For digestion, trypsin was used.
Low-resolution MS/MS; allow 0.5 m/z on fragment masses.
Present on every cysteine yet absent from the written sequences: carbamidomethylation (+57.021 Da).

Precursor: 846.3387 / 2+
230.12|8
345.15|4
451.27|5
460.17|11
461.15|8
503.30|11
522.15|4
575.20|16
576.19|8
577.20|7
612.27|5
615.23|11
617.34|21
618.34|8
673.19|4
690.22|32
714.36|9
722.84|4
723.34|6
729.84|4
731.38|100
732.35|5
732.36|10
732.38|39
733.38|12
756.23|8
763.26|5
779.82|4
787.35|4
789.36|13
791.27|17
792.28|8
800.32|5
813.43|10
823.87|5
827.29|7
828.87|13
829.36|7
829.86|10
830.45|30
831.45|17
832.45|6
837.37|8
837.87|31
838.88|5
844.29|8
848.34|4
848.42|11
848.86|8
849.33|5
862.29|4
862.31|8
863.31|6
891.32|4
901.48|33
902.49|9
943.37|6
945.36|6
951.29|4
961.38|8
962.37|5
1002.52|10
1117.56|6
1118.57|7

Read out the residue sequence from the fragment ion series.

Taking the precursor at m/z 846.3387 with its charge of 2+, we get a neutral mass of 1690.663 Da.

y series, reading in from the C-terminus, initial value water plus a proton (19.018):
y(n) 503.30: +484.28 = a gap, left open
y(n) 617.34: +114.04 = N
y(n) 731.38: +114.04 = N
y(n) 830.45: +99.07 = V
y(n) 901.48: +71.03 = A
y(n) 1002.52: +101.04 = T
y(n) 1117.56: +115.04 = D
Difference between MH+ and the last y ion: 574.11 = a gap, left open

b series, reading in from the N-terminus, initial value a proton (1.007):
b2 230.12: +229.11 = a gap that may be D + N, or K/Q + T (this step gives no order)
b3 345.15: +115.03 = D
b4 460.17: +115.02 = D
b5 575.20: +115.03 = D
b6 690.22: +115.02 = D
b7 791.27: +101.05 = T
b8 862.31: +71.04 = A
b9 961.38: +99.07 = V

Together the steps give <229.11>DDDDTAVNN<484.28>, with each open stretch written as its mass.

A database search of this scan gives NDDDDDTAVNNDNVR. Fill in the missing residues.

ND weighs 229.070, for the gap of 229.11.
DNVR weighs 484.239, for the gap of 484.28.
Calculated mass 1690.667 Da; observed 1690.663 Da.

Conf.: very strong, 99%
Matched peaks: 503.30: y4, 617.34: y5, 731.38: y6, 830.45: y7, 901.48: y8, 451.27: y8++, 1002.52: y9, 1117.56: y10, 789.36: y14++, 230.12: b2, 345.15: b3, 460.17: b4, 575.20: b5, 690.22: b6, 791.27: b7, 862.31: b8, 961.38: b9, 714.36: y6-NH3, 813.43: y7-NH3, 673.19: b6-NH3, 844.29: b8-H2O, 943.37: b9-H2O, 763.26: a7, 837.37: p-H2O++, 576.19: b5 iso1, 618.34: y5 iso1, 732.35: y6 iso1, 792.28: b7 iso1, 831.45: y7 iso1, 902.49: y8 iso1, 962.37: b9 iso1